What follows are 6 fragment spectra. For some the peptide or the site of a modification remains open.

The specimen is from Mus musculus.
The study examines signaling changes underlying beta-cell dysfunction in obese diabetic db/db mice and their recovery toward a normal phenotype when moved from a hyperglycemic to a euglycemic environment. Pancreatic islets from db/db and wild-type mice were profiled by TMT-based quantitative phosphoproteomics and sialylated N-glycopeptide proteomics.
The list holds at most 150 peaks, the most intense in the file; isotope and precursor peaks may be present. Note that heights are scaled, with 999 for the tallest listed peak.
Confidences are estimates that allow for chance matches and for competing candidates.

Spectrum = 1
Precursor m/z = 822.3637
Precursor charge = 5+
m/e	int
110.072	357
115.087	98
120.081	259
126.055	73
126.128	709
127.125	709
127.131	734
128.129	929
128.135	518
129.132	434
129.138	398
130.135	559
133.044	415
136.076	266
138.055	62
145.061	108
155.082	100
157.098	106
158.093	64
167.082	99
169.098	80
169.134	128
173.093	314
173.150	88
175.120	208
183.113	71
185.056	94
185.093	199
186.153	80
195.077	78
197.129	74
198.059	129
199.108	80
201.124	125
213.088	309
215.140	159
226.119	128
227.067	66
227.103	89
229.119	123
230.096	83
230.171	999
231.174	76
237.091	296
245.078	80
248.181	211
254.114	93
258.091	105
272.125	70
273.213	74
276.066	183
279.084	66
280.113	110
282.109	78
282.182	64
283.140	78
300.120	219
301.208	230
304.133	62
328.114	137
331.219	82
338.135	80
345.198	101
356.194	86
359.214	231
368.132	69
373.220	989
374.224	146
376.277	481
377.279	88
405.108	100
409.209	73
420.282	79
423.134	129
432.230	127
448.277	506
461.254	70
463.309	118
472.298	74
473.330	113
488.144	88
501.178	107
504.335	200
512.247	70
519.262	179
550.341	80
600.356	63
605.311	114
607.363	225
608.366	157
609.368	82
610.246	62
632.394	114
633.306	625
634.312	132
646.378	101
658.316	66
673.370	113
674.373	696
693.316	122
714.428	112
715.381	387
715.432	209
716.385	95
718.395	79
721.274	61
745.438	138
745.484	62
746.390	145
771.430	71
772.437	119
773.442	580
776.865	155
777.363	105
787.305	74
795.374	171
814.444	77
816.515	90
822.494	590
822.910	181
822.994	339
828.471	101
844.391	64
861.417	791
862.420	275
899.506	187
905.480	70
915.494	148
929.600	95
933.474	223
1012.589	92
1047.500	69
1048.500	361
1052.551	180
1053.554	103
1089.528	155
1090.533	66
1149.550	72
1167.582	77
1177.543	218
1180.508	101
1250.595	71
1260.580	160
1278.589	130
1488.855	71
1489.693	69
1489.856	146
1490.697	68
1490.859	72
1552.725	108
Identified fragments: no ion series assigned
Peptide matches: unassigned

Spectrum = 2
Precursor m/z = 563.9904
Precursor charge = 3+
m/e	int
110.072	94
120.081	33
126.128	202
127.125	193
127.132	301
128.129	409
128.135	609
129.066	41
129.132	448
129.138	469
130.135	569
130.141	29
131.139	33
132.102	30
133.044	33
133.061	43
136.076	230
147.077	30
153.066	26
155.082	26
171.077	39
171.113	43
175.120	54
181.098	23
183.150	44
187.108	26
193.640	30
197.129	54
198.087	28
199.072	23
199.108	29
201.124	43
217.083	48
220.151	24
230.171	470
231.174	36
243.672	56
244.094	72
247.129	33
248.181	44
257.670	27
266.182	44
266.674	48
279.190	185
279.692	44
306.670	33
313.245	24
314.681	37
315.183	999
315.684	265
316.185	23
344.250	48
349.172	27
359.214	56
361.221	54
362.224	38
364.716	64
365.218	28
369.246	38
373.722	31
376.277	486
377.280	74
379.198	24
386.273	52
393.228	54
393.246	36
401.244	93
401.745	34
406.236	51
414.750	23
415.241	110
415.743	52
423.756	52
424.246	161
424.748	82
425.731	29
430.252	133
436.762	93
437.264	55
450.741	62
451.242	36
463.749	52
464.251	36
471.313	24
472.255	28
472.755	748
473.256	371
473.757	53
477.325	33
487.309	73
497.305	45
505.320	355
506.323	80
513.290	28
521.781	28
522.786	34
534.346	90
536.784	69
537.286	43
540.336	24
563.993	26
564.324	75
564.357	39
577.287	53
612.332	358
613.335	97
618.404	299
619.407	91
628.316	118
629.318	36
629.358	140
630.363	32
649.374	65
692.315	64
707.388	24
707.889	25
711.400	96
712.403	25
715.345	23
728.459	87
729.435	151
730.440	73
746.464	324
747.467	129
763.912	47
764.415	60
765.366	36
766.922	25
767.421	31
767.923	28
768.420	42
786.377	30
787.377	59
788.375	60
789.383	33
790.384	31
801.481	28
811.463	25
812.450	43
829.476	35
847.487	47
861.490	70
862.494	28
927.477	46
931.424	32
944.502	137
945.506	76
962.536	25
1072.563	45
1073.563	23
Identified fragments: 315.183 is b3++, 472.755 is b6++, 128.135 is reporter ion, 130.135 is reporter ion, 376.277 is y1, 230.171 is whole tag, 129.138 is reporter ion, 129.132 is reporter ion, 128.129 is reporter ion, 473.256 is b6++ iso1, 612.332 is b3-NH3, 505.320 is y2, 746.464 is y4, 127.132 is reporter ion, 618.404 is y3, 315.684 is b3++ iso1, 126.128 is reporter ion, 127.125 is reporter ion, 729.435 is y4-NH3, 629.358 is b3, 944.502 is b6, 747.467 is y4 iso1, 415.241 is b5++, 613.335 is b3-NH3 iso1, 711.400 is b4-NH3, 619.407 is y3 iso1, 728.459 is y4-H2O, 506.323 is y2 iso1, 945.506 is b6 iso1, 377.280 is y1 iso1, 730.440 is y4-NH3 iso1, 487.309 is y2-H2O, 244.094 is internal QN(+0.98), 861.490 is y5, 536.784 is b7++, 364.716 is b4++, 473.757 is b6++ iso2, 386.273 is b1, 463.749 is b6-H2O++, 415.743 is b5++ iso1, 406.236 is b5-H2O++, 217.083 is internal TN(+0.98), 927.477 is b6-NH3, 1072.563 is b7, 497.305 is b2-NH3, 201.124 is internal VT, 537.286 is b7++ iso1, 812.450 is b5-NH3, 464.251 is b6-H2O++ iso1, 231.174 is whole tag iso1, 829.476 is b5, 306.670 is b3-NH3++, 131.139 is reporter ion, 630.363 is b3 iso1, 193.640 is b1++, 130.141 is reporter ion, 365.218 is b4++ iso1, 862.494 is y5 iso1, 801.481 is a5, 257.670 is b2++, 563.993 is prec+++, 712.403 is b4-NH3 iso1, 811.463 is b5-H2O, 962.536 is y6, 316.185 is b3++ iso2, 199.072 is internal TN(+0.98)-H2O, 1073.563 is b7 iso1
Peptide matches:
1) (+229.16)-RQN(+0.98)VTN(+0.98)QLEK(+229.16) | probable
Modified residues: a TMT 6/10/11-plex tag on the N-terminus, deamidation on N3, deamidation on N6 and a TMT 6/10/11-plex tag on K10
Error: +1.8 ppm
Explained intensity: 72%
Stretches of unproven order: none

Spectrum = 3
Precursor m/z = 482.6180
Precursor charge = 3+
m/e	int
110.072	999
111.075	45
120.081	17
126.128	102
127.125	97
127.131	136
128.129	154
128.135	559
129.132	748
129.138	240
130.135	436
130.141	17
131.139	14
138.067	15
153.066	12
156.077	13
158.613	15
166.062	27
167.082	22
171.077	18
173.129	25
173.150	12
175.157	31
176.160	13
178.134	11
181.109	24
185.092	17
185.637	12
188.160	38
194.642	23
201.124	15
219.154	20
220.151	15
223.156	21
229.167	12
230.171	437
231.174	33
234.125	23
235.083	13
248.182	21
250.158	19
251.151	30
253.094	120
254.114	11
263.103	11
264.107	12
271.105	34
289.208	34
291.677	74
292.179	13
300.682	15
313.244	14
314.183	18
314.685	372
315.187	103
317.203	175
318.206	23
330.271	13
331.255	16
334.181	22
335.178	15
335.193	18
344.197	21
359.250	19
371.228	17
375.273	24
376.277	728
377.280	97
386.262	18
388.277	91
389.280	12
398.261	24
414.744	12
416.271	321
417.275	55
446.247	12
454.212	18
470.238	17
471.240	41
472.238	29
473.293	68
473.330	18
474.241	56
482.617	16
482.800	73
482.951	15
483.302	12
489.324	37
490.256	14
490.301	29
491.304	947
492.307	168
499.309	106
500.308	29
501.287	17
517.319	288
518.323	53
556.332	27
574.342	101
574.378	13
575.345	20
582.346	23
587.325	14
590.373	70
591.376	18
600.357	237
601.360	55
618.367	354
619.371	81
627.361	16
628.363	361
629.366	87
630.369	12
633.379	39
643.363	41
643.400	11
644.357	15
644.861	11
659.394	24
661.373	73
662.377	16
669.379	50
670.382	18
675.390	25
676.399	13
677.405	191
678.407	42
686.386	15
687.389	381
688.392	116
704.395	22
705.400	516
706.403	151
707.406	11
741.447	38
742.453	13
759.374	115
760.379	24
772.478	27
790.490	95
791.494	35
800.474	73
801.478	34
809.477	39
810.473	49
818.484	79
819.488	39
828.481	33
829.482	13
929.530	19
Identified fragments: 110.072 is immonium H, 491.304 is y2, 129.132 is reporter ion, 376.277 is y1, 128.135 is reporter ion, 705.400 is b5, 230.171 is whole tag, 130.135 is reporter ion, 687.389 is b5-H2O, 314.685 is y3++, 628.363 is y3, 618.367 is b4, 416.271 is b2, 517.319 is b3, 129.138 is reporter ion, 600.357 is b4-H2O, 677.405 is a5, 317.203 is b1, 492.307 is y2 iso1, 128.129 is reporter ion, 706.403 is b5 iso1, 127.131 is reporter ion, 253.094 is internal HN(+0.98), 688.392 is b5-H2O iso1, 499.309 is b3-H2O, 315.187 is y3++ iso1, 126.128 is reporter ion, 377.280 is y1 iso1, 127.125 is reporter ion, 790.490 is a6, 388.277 is a2, 629.366 is y3 iso1, 619.371 is b4 iso1, 818.484 is b6, 800.474 is b6-H2O, 590.373 is a4, 473.293 is y2-H2O, 417.275 is b2 iso1, 601.360 is b4-H2O iso1, 518.323 is b3 iso1, 810.473 is y5-H2O, 111.075 is immonium H iso1, 678.407 is a5 iso1, 819.488 is b6 iso1, 741.447 is y4, 489.324 is a3, 791.494 is a6 iso1, 801.478 is b6-H2O iso1, 289.208 is a1, 231.174 is whole tag iso1, 828.481 is y5, 251.151 is internal LH, 500.308 is b3-H2O iso1, 173.129 is internal VT-CO, 398.261 is b2-H2O, 318.206 is b1 iso1, 344.197 is y7+++, 223.156 is internal LH-CO, 359.250 is y1-NH3, 929.530 is y6, 591.376 is a4 iso1, 130.141 is reporter ion, 371.228 is y4++, 482.617 is prec+++, 201.124 is internal VT, 482.951 is prec+++ iso1, 131.139 is reporter ion, 829.482 is y5 iso1, 742.453 is y4 iso1, 630.369 is y3 iso2, 414.744 is y5++, 389.280 is a2 iso1, 707.406 is b5 iso2
Peptide matches:
1) (+229.16)-SVTTSLHN(+0.98)K(+229.16) | confident
Modified residues: a TMT 6/10/11-plex tag on the N-terminus, deamidation on N8 and a TMT 6/10/11-plex tag on K9
Error: +2.1 ppm
Explained intensity: 86%
Stretches of unproven order: none

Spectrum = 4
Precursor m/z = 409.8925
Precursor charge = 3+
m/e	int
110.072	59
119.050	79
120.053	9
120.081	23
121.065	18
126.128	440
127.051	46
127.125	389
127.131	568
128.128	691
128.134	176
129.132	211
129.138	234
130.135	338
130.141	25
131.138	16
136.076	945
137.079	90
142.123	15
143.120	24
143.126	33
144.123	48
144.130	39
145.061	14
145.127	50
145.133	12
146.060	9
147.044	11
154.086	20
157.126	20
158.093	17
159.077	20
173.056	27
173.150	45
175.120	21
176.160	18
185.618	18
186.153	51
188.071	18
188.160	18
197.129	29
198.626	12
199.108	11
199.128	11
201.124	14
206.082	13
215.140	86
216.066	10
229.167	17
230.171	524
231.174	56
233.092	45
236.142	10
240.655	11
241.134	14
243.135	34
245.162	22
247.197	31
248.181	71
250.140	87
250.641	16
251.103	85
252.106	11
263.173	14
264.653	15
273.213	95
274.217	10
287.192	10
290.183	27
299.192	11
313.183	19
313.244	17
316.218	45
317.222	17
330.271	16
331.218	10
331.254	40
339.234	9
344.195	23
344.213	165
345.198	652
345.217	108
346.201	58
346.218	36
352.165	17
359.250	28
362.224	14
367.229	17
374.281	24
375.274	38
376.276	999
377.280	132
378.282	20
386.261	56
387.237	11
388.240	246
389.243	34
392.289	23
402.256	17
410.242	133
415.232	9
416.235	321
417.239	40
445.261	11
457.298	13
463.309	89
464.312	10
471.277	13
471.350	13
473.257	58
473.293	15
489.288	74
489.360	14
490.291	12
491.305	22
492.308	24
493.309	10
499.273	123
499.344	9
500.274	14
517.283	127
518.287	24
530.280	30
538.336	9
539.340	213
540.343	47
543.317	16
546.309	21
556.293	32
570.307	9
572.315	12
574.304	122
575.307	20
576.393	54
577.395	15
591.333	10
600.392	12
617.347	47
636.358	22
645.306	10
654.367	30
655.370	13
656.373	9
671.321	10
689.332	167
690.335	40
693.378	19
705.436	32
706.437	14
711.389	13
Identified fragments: 376.276 is y1, 136.076 is immonium Y, 128.128 is reporter ion, 345.198 is b1, 127.131 is reporter ion, 230.171 is whole tag, 126.128 is reporter ion, 127.125 is reporter ion, 130.135 is reporter ion, 416.235 is b2, 388.240 is a2, 129.138 is reporter ion, 539.340 is y2, 129.132 is reporter ion, 128.134 is reporter ion, 689.332 is b5, 377.280 is y1 iso1, 517.283 is b3, 499.273 is b3-H2O, 574.304 is b4, 137.079 is immonium Y iso1, 489.288 is a3, 346.201 is b1 iso1, 231.174 is whole tag iso1, 540.343 is y2 iso1, 690.335 is b5 iso1, 417.239 is b2 iso1, 389.243 is a2 iso1, 556.293 is b4-H2O, 654.367 is y3, 359.250 is y1-NH3, 173.056 is internal GD, 130.141 is reporter ion, 518.287 is b3 iso1, 636.358 is y3-H2O, 546.309 is a4, 159.077 is internal TG, 575.307 is b4 iso1, 378.282 is y1 iso2, 693.378 is y4-H2O, 131.138 is reporter ion, 145.061 is internal GD-CO, 500.274 is b3-H2O iso1, 655.370 is y3 iso1, 711.389 is y4, 490.291 is a3 iso1, 671.321 is b5-H2O, 656.373 is y3 iso2
Peptide matches:
1) (+229.16)-N(+0.98)ATGDYK(+229.16) | confident
Modified residues: a TMT 6/10/11-plex tag on the N-terminus, deamidation on N1 and a TMT 6/10/11-plex tag on K7
Error: +0.7 ppm
Explained intensity: 74%
Stretches of unproven order: none

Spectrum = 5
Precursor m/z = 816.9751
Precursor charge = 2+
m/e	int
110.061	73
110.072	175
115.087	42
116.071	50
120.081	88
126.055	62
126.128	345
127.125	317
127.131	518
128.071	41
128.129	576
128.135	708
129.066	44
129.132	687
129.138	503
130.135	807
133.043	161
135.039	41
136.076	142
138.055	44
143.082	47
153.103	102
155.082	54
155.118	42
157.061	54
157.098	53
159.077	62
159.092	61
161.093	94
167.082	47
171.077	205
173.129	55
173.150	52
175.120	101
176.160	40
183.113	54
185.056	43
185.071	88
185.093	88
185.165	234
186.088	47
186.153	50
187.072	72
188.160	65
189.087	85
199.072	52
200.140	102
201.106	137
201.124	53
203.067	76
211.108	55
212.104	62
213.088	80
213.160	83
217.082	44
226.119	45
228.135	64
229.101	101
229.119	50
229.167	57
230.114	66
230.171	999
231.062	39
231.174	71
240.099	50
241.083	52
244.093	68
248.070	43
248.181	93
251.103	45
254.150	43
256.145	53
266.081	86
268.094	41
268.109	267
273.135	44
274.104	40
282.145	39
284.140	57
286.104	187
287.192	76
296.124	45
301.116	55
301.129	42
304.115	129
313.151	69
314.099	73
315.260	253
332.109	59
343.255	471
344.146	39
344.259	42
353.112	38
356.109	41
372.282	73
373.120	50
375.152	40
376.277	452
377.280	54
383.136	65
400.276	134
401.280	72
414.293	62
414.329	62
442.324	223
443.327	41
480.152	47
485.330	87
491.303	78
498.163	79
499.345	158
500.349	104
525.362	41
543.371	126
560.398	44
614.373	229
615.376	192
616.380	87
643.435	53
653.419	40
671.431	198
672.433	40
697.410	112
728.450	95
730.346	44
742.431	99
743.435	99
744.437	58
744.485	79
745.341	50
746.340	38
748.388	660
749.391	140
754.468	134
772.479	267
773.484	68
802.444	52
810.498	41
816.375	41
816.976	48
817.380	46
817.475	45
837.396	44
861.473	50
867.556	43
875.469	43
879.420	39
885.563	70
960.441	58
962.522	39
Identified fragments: 230.171 is whole tag, 130.135 is reporter ion, 128.135 is reporter ion, 129.132 is reporter ion, 748.388 is y4, 128.129 is reporter ion, 127.131 is reporter ion, 129.138 is reporter ion, 343.255 is b1, 376.277 is y1, 126.128 is reporter ion, 127.125 is reporter ion, 772.479 is b5, 315.260 is a1, 442.324 is b2, 671.431 is b4, 133.043 is immonium C(cam), 749.391 is y4 iso1, 754.468 is b5-H2O, 543.371 is b3, 744.485 is a5, 491.303 is y2, 231.174 is whole tag iso1, 885.563 is b6, 773.484 is b5 iso1, 414.329 is a2, 377.280 is y1 iso1, 643.435 is a4, 861.473 is y5, 373.120 is internal PC(+57.02)N(+0.98), 816.976 is prec++, 817.475 is prec++ iso1, 867.556 is b6-H2O, 344.259 is b1 iso1, 443.327 is b2 iso1, 525.362 is b3-H2O, 653.419 is b4-H2O, 672.433 is b4 iso1, 962.522 is y6
Peptide matches:
1) (+229.16)-LVTQTIPC(+57.02)N(+0.98)K(+229.16) | confident
Modified residues: a TMT 6/10/11-plex tag on the N-terminus, carbamidomethylation on C8, deamidation on N9 and a TMT 6/10/11-plex tag on K10
Error: +2.1 ppm
Explained intensity: 54%
Stretches of unproven order: P7-C8

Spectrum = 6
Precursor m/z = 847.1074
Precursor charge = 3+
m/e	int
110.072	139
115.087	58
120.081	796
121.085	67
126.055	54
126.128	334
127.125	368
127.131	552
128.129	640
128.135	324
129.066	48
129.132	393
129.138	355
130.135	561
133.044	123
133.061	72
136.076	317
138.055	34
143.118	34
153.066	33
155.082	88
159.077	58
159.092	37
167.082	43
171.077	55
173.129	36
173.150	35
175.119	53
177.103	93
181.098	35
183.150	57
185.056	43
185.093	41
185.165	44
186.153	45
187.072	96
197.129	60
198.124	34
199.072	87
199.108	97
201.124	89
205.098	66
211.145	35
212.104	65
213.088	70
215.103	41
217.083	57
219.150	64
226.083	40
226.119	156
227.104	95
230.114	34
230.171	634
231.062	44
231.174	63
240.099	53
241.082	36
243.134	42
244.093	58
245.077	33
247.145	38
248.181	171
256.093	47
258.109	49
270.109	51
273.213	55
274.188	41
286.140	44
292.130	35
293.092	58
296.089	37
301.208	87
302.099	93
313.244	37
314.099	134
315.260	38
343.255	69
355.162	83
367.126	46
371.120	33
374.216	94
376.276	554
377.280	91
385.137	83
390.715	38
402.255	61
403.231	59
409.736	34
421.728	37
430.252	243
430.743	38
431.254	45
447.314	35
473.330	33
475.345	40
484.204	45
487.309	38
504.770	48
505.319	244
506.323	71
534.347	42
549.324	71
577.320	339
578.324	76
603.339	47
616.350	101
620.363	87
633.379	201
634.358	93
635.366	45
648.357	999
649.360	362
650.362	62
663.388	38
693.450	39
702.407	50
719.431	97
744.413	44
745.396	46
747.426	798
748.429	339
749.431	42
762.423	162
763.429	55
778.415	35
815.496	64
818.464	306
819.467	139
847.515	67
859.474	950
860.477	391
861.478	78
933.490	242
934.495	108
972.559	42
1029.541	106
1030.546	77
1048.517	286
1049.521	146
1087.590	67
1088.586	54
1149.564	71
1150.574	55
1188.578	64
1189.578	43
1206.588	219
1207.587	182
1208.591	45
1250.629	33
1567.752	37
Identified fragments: 648.357 is b4, 859.474 is y5, 747.426 is b5, 120.081 is immonium F, 128.129 is reporter ion, 230.171 is whole tag, 130.135 is reporter ion, 376.276 is y1, 127.131 is reporter ion, 129.132 is reporter ion, 860.477 is y5 iso1, 127.125 is reporter ion, 649.360 is b4 iso1, 129.138 is reporter ion, 577.320 is b3, 748.429 is b5 iso1, 126.128 is reporter ion, 128.135 is reporter ion, 818.464 is b6, 1048.517 is b8, 505.319 is y2, 430.252 is b2, 933.490 is b7, 1206.588 is b10, 633.379 is y3, 1207.587 is b10 iso1, 762.423 is y4, 1049.521 is b8 iso1, 819.467 is b6 iso1, 934.495 is b7 iso1, 616.350 is y3-NH3, 199.108 is internal PQ(+0.98)-CO, 719.431 is a5, 187.072 is internal AN(+0.98), 227.104 is internal PQ(+0.98), 302.099 is internal AN(+0.98)D, 177.103 is internal GF-CO, 377.280 is y1 iso1, 301.208 is b1, 199.072 is internal DT-H2O, 620.363 is a4, 355.162 is internal PQ(+0.98)Q, 861.478 is y5 iso2, 578.324 is b3 iso1, 506.323 is y2 iso1, 549.324 is a3, 1149.564 is b9, 1087.590 is y7, 121.085 is immonium F iso1, 205.098 is internal GF, 1188.578 is b10-H2O, 219.150 is internal FV-CO, 231.174 is whole tag iso1, 650.362 is b4 iso2, 402.255 is a2, 159.077 is internal TG, 217.083 is internal DT, 183.150 is internal IP-CO, 1150.574 is b9 iso1, 763.429 is y4 iso1, 273.213 is a1, 1088.586 is y7 iso1, 258.109 is internal Q(+0.98)Q, 745.396 is y4-NH3, 484.204 is internal PQ(+0.98)QE, 431.254 is b2 iso1, 1208.591 is b10 iso2, 231.062 is internal N(+0.98)D, 286.140 is internal VAN(+0.98), 744.413 is y4-H2O, 1189.578 is b10-H2O iso1, 972.559 is y6, 749.431 is b5 iso2, 215.103 is internal VD, 247.145 is internal FV, 487.309 is y2-H2O, 1567.752 is b13, 421.728 is y5-NH3++, 211.145 is internal IP, 230.114 is internal Q(+0.98)Q-CO
Peptide matches:
1) (+229.16)-AEFAVAN(+0.98)DTGFVDIPQ(+0.98)QEK(+229.16) | possible
2) (+229.16)-AEFAVAN(+0.98)DTGFVDIPQQ(+0.98)EK(+229.16) | possible